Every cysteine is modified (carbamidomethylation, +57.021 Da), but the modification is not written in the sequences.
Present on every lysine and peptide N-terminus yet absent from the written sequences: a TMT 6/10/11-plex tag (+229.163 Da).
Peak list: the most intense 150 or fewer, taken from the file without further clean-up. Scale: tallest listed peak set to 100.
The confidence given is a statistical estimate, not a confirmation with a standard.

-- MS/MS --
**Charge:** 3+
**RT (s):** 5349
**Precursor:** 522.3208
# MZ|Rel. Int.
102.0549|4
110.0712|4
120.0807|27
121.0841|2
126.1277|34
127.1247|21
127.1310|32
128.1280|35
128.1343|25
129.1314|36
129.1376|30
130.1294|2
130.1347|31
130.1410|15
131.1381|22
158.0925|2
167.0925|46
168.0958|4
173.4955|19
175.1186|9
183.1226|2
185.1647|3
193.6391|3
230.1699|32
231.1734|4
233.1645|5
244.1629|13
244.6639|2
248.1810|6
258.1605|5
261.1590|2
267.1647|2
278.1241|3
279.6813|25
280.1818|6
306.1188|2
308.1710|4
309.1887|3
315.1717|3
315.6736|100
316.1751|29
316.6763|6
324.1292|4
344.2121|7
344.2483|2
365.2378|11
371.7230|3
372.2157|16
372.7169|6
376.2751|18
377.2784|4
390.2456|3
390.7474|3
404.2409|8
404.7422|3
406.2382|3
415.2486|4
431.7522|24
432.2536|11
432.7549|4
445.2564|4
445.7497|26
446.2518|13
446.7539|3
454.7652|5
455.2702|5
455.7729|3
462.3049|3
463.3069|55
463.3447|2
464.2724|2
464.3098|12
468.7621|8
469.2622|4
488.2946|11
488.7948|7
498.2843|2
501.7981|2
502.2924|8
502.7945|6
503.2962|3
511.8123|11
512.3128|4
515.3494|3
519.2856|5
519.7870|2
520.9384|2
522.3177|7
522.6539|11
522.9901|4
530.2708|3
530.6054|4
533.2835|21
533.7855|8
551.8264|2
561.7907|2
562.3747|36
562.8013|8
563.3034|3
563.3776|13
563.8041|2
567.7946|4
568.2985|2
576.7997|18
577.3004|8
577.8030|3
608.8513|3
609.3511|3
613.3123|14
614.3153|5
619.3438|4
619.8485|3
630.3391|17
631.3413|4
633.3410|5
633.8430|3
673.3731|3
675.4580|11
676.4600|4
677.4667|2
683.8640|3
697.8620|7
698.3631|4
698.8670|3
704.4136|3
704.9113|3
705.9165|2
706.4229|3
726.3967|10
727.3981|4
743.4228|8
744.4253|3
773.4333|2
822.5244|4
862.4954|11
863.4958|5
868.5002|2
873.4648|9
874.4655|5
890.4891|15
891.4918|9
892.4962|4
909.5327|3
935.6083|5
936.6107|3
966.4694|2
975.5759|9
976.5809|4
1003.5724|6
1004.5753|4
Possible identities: {"REDLFIVSK": "99%"}
Modifications: only the fixed ones
Elemental formula: C66[13C]8H123N15[15N]2O19
Error: +1.0 ppm
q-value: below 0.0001
Peak annotations: 376.2751 -> y1 +K | 463.3069 -> y2 +S | 562.3747 -> y3 +V | 675.4580 -> y4 +I | 822.5244 -> y5 +F | 935.6083 -> y6 +L | 193.6391 -> b1 2+ +R | 258.1605 -> b2 2+ +E | 630.3391 -> b3 +D | 315.6736 -> b3 2+ | 743.4228 -> b4 +L | 372.2157 -> b4 2+ | 890.4891 -> b5 +F | 445.7497 -> b5 2+ | 1003.5724 -> b6 +I | 502.2924 -> b6 2+ | 551.8264 -> b7 2+ +V | 498.2843 -> b2-NH3 | 613.3123 -> b3-NH3 | 726.3967 -> b4-NH3 | 873.4648 -> b5-NH3 | 862.4954 -> a5 | 975.5759 -> a6 | 522.3177 -> precursor 3+ | 233.1645 -> int. LF-CO | 261.1590 -> int. LF | 102.0549 -> imm(E) | 120.0807 -> imm(F) | 230.1699 -> intact tag | 126.1277 -> tag reporter | 127.1247 -> tag reporter | 127.1310 -> tag reporter | 128.1280 -> tag reporter | 128.1343 -> tag reporter | 129.1314 -> tag reporter | 129.1376 -> tag reporter | 130.1294 -> tag reporter | 130.1347 -> tag reporter | 130.1410 -> tag reporter | 131.1381 -> tag reporter | 121.0841 -> imm(F) iso1 | 231.1734 -> intact tag iso1 | 316.1751 -> b3 2+ iso1 | 316.6763 -> b3 2+ iso2 | 372.7169 -> b4 2+ iso1 | 377.2784 -> y1 iso1 | 446.2518 -> b5 2+ iso1 | 446.7539 -> b5 2+ iso2 | 464.3098 -> y2 iso1 | 502.7945 -> b6 2+ iso1 | 503.2962 -> b6 2+ iso2 | 522.6539 -> precursor 3+ iso1 | 522.9901 -> precursor 3+ iso2 | 563.3776 -> y3 iso1 | 614.3153 -> b3-NH3 iso1 | 631.3413 -> b3 iso1 | 676.4600 -> y4 iso1 | 677.4667 -> y4 iso2 | 727.3981 -> b4-NH3 iso1 | 744.4253 -> b4 iso1 | 863.4958 -> a5 iso1 | 874.4655 -> b5-NH3 iso1 | 891.4918 -> b5 iso1 | 892.4962 -> b5 iso2 | 936.6107 -> y6 iso1 | 976.5809 -> a6 iso1 | 1004.5753 -> b6 iso1

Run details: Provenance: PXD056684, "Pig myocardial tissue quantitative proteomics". Origin (species): Sus scrofa domesticus. Sample details: strain: Large White; material: myocardial tissue. For digestion, trypsin was used. The peptide ions were fragmented by HCD; the mass spectrometer was Orbitrap Fusion.